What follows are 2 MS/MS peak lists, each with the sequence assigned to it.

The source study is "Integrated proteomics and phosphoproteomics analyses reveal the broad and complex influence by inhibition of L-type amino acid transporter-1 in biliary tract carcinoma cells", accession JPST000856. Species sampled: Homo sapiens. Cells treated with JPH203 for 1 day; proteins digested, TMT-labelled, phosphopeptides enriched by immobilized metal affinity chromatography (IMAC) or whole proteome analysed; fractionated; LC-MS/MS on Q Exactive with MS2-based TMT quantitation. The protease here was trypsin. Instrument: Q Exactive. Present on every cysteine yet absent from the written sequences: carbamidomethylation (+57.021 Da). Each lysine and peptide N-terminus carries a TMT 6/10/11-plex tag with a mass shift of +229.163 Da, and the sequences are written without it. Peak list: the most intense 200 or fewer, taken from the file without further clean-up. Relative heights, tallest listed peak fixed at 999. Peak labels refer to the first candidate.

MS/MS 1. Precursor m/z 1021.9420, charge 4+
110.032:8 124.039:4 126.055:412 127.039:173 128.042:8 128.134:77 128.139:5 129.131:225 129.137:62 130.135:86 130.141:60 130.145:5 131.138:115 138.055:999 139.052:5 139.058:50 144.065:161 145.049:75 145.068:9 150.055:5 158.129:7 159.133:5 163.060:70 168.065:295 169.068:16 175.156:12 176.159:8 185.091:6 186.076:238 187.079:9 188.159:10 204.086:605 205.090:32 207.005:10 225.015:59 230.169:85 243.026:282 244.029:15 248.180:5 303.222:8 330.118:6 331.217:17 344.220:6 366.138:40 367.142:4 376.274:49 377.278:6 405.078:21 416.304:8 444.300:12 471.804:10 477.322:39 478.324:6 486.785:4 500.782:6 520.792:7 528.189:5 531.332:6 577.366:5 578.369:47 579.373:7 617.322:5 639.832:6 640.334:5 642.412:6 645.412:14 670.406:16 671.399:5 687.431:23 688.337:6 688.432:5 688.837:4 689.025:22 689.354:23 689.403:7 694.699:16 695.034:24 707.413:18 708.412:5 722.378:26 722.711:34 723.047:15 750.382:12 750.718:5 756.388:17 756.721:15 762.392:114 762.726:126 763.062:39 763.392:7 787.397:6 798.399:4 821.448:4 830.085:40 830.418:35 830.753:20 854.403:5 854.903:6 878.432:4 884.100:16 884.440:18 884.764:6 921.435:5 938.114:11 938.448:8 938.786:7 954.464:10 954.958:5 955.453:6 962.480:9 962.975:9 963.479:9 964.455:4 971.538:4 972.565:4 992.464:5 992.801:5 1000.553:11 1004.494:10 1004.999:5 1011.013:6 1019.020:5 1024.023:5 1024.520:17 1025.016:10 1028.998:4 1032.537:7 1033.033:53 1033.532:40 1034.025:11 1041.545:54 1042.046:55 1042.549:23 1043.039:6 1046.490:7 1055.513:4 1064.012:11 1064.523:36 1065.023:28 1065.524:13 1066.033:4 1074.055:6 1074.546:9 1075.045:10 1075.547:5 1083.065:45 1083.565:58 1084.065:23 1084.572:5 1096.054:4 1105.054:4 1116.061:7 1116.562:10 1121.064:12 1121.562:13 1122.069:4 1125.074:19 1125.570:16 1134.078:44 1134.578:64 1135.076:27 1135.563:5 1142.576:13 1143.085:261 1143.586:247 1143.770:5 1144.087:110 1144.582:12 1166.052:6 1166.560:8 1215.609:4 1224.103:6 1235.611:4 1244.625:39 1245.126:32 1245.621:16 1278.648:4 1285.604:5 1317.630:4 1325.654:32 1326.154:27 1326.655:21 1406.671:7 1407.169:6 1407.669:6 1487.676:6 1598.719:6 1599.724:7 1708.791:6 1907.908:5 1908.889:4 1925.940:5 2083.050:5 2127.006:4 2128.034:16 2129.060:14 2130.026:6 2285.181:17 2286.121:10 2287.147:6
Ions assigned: 128.13 tag reporter, 128.14 tag reporter, 129.13 tag reporter, 129.14 tag reporter, 130.14 tag reporter, 130.14 tag reporter, 130.15 tag reporter, 131.14 tag reporter, 138.06 HexNAc fragment oxonium, 139.06 HexNAc fragment oxonium iso1, 144.07 HexNAc fragment oxonium, 145.07 HexNAc fragment oxonium iso1, 168.07 HexNAc-2H2O oxonium, 169.07 HexNAc-2H2O oxonium iso1, 185.09 PS internal, 186.08 HexNAc-H2O oxonium, 187.08 HexNAc-H2O oxonium iso1, 204.09 HexNAc oxonium, 205.09 HexNAc oxonium iso1, 230.17 cleaved tag, 331.22 b1, 366.14 HexHexNAc oxonium, 367.14 HexHexNAc oxonium iso1, 376.27 y1, 377.28 y1 iso1, 444.30 b2, 477.32 y2, 478.32 y2 iso1, 578.37 y3, 579.37 y3 iso1, 670.41 b4-NH3, 687.43 b4, 688.43 b4 iso1, 689.40 y4-H2O, 694.70 Y0(3+), 695.03 Y0(3+) iso1, 707.41 y4, 708.41 y4 iso1, 762.39 Y1(3+), 762.73 Y1(3+) iso1, 763.06 Y1(3+) iso2, 763.39 Y1(3+) iso3, 830.09 Y2(3+), 830.42 Y2(3+) iso1, 830.75 Y2(3+) iso2, 884.10 Y3(3+), 884.44 Y3(3+) iso1, 938.11 Y4(3+), 938.45 Y4(3+) iso1, 938.79 Y4(3+) iso2, 972.57 a7, 1000.55 b7, 1041.55 Y0(2+), 1042.05 Y0(2+) iso1, 1042.55 Y0(2+) iso2, 1064.52 y7-H2O, 1065.52 y7-H2O iso1, 1143.09 Y1(2+), 1143.59 Y1(2+) iso1, 1144.09 Y1(2+) iso2, 1144.58 Y1(2+) iso3, 1325.65 Y3(2+), 1326.15 Y3(2+) iso1, 1326.66 Y3(2+) iso2, 2285.18 Y1
Best hit: TLSRPSETCNETTK, glycosylated (about 2002 Da of glycan, composition uncertain), taking the precursor as the M+1 isotope peak
ID confidence: 90%
Other contenders: none found

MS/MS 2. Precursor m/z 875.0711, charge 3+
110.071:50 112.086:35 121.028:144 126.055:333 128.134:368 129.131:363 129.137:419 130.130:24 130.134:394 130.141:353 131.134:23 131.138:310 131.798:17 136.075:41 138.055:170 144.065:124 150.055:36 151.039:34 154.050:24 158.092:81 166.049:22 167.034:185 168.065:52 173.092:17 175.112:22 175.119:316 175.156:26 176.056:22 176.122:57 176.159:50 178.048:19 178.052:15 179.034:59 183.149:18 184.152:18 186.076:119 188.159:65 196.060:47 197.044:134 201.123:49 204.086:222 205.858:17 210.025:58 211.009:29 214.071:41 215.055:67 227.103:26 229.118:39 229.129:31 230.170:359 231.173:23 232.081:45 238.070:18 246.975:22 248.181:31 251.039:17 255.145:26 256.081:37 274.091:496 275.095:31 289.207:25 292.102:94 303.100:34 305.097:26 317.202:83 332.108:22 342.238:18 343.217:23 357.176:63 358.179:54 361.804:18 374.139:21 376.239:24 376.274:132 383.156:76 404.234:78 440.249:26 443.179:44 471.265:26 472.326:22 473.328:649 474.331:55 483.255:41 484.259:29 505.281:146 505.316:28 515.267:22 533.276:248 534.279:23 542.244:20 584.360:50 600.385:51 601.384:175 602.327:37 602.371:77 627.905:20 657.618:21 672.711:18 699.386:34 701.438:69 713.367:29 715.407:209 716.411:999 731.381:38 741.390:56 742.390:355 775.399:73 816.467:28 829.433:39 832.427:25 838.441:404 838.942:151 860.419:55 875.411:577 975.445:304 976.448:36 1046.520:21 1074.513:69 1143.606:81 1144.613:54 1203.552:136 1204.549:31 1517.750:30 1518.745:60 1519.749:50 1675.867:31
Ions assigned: 128.13 tag reporter, 129.13 tag reporter, 129.14 tag reporter, 130.13 tag reporter, 130.13 tag reporter, 130.14 tag reporter, 131.13 tag reporter, 131.14 tag reporter, 138.06 HexNAc fragment oxonium, 144.07 HexNAc fragment oxonium, 168.07 HexNAc-2H2O oxonium, 186.08 HexNAc-H2O oxonium, 201.12 VE-CO internal, 204.09 HexNAc oxonium, 227.10 EP internal, 229.12 VE internal, 230.17 cleaved tag, 231.17 cleaved tag iso1, 274.09 NeuAc-H2O oxonium, 275.10 NeuAc-H2O oxonium iso1, 289.21 a1, 292.10 NeuAc oxonium, 317.20 b1, 376.24 a2, 376.27 y1, 404.23 b2, 443.18 PTED internal, 473.33 y2, 474.33 y2 iso1, 505.28 a3, 515.27 b3-H2O, 533.28 b3, 534.28 b3 iso1, 542.24 PTEDV internal, 584.36 y3-H2O, 602.37 y3, 701.44 y4, 713.37 b5-H2O, 731.38 b5, 816.47 y5, 832.43 a6, 838.44 Y0(2+), 838.94 Y0(2+) iso1, 860.42 b6, 975.45 b7, 976.45 b7 iso1, 1046.52 a8, 1074.51 b8, 1143.61 y8, 1144.61 y8 iso1, 1203.55 b9, 1204.55 b9 iso1, 1675.87 Y0
Best hit: SSEPTEDVEPK plus O-linked sugar of composition HexNAc1Hex1NeuAc2 (+947.323 Da), site not determined
ID confidence: 90%
Other contenders: none found